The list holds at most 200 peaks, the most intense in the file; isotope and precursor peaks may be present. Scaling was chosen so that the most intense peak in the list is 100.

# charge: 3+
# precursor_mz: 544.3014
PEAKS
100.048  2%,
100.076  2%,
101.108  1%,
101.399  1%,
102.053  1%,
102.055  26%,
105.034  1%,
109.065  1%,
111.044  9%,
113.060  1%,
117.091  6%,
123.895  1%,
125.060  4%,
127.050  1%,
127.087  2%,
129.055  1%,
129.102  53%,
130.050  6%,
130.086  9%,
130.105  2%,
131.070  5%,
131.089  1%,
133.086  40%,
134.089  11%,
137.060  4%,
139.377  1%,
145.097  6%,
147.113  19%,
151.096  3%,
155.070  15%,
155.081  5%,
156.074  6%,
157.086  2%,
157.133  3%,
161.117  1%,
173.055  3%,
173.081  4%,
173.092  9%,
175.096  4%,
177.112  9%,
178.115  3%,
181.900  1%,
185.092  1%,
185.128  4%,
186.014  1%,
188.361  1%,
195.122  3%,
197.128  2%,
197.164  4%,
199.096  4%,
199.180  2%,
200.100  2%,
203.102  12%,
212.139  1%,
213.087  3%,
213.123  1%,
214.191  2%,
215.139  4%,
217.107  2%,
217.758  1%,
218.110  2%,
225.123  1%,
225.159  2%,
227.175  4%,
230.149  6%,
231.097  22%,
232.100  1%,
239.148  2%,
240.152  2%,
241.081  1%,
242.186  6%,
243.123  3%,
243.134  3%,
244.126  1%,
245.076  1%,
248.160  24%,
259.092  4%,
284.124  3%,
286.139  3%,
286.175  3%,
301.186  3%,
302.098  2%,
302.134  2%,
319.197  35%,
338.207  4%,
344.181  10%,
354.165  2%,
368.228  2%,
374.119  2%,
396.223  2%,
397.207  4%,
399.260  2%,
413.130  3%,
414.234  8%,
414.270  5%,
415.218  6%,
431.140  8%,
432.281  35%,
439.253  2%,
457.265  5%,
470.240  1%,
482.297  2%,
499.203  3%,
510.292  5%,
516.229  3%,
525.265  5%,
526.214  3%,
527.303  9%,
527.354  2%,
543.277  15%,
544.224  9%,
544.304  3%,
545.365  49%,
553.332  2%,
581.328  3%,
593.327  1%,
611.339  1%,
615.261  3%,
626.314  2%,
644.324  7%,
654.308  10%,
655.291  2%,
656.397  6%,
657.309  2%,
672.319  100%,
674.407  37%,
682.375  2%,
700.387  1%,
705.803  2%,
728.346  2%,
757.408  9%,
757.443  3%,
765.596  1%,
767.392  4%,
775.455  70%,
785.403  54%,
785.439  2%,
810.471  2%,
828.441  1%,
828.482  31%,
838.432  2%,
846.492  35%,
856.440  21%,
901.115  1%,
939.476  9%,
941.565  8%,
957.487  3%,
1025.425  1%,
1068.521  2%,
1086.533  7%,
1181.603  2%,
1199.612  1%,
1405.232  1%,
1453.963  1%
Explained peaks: 147.113 -> y1 +K; 248.160 -> y2 +T; 319.197 -> y3 +A; 432.281 -> y4 +L; 674.407 -> y6 +EI; 775.455 -> y7 +T; 846.492 -> y8 +A; 242.186 -> b2 +KL; 414.234 -> b4 +GD; 672.319 -> b6 +EE; 785.403 -> b7 +L; 856.440 -> b8 +A; 957.487 -> b9 +T; 1086.533 -> b10 +E; 1199.612 -> b11 +I; 129.102 -> y1-H2O; 130.086 -> y1-NH3; 230.149 -> y2-H2O; 301.186 -> y3-H2O; 151.096 -> y3-H2O++; 414.270 -> y4-H2O; 527.354 -> y5-H2O; 656.397 -> y6-H2O; 757.443 -> y7-H2O; 828.482 -> y8-H2O; 941.565 -> y9-H2O; 225.159 -> b2-NH3; 396.223 -> b4-H2O; 397.207 -> b4-NH3; 525.265 -> b5-H2O; 654.308 -> b6-H2O; 655.291 -> b6-NH3; 767.392 -> b7-H2O; 838.432 -> b8-H2O; 939.476 -> b9-H2O; 470.240 -> b9-H2O++; 1068.521 -> b10-H2O; 1181.603 -> b11-H2O; 101.108 -> a1; 214.191 -> a2; 644.324 -> a6; 757.408 -> a7; 828.441 -> a8; 544.304 -> prec+++; 145.097 -> internal AT-CO; 155.081 -> internal AT-H2O; 157.133 -> internal LA-CO; 173.055 -> internal GD; 173.092 -> internal AT; 185.128 -> internal LA; 199.180 -> internal IL-CO; 203.102 -> internal TE-CO; 213.087 -> internal TE-H2O; 215.139 -> internal EL-CO; 225.123 -> internal EL-H2O; 227.175 -> internal IL; 231.097 -> internal TE; 241.081 -> internal EE-H2O; 243.134 -> internal EL; 245.076 -> internal DE; 259.092 -> internal EE; 284.124 -> internal ATE-H2O; 286.139 -> internal LGD; 286.175 -> internal LAT; 302.098 -> internal GDE; 302.134 -> internal ATE; 344.181 -> internal TEI; 374.119 -> internal DEE; 399.260 -> internal ILAT; 415.218 -> internal ELAT; 431.140 -> internal GDEE; 457.265 -> internal TEIL; 102.055 -> imm. E; 130.105 -> y1-H2O 13C; 131.089 -> y1-NH3 13C; 232.100 -> internal TE 13C
ID: KLGDEELATEILATK
Certainty: near certain
Formula: C71H123N17O26 | Calculated monoisotopic mass: 1629.8825 Da | Intensity explained: 72% | Bond coverage: 11 of 14 | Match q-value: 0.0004 | Organism: Synechocystis sp. | Observed mass: 1629.882 Da

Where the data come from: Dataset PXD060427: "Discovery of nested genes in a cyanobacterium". Origin (species): Synechocystis sp. PCC 6803. Recorded for this sample: strain: PCC 6803 wild type; material: cells; genotype: wild type carrying rhamnose-inducible FLAG-tagged protein plasmid; medium: CD medium, high-density cultivation; time: 24 h after rhamnose induction; extract: anti-FLAG co-immunoprecipitation eluate. The peptides result from digestion with trypsin. The mass spectrometer was Q Exactive HF. Fragment peaks have been charge-reduced to 1+ wherever their charge could be determined.